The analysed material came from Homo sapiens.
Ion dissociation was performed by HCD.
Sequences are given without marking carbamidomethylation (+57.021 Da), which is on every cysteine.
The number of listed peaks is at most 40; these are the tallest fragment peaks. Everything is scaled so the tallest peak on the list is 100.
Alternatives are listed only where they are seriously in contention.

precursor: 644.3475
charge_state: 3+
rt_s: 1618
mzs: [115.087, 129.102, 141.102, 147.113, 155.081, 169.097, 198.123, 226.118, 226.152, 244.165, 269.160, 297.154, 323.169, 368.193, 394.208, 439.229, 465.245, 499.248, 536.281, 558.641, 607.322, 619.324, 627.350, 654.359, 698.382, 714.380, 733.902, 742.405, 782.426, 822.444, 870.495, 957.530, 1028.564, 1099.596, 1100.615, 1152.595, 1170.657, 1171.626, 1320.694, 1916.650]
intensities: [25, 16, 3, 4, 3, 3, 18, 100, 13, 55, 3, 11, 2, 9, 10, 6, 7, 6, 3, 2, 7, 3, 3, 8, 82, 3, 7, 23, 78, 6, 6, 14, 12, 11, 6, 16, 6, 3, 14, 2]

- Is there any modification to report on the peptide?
  No modifications to list.

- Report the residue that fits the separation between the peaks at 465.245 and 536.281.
  Taking the difference yields 71.036, in agreement with alanine (A), residue mass 71.037.

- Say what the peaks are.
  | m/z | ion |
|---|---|
| 147.11 | y1 +K |
| 244.17 | y2 +P |
| 742.41 | y7 |
| 870.50 | y8 +K |
| 957.53 | y9 +S |
| 1028.56 | y10 +A |
| 1099.60 | y11 +A |
| 1170.66 | y12 +A |
| 698.38 | y15++ +PGA |
| 733.90 | y16++ +A |
| 782.43 | y17++ +P |
| 368.19 | b4 |
| 465.25 | b5 +P |
| 536.28 | b6 +A |
| 129.10 | y1-H2O |
| 627.35 | y6-H2O |
| 1171.63 | b14-H2O |
| 115.09 | a2 |
| 141.10 | internal-AP-CO |
| 155.08 | internal-PG |
| 169.10 | internal-AP |
| 198.12 | internal-PQ-CO |
| 226.12 | internal-PQ |
| 297.15 | internal-APQ |
| 323.17 | internal-PQP |
| 394.21 | internal-APQP |
| 439.23 | internal-PGAAAA |
| 499.25 | internal-PNSTV |

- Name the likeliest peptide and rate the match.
  AAPQPAPGAAAASKPNSTVPK 0.99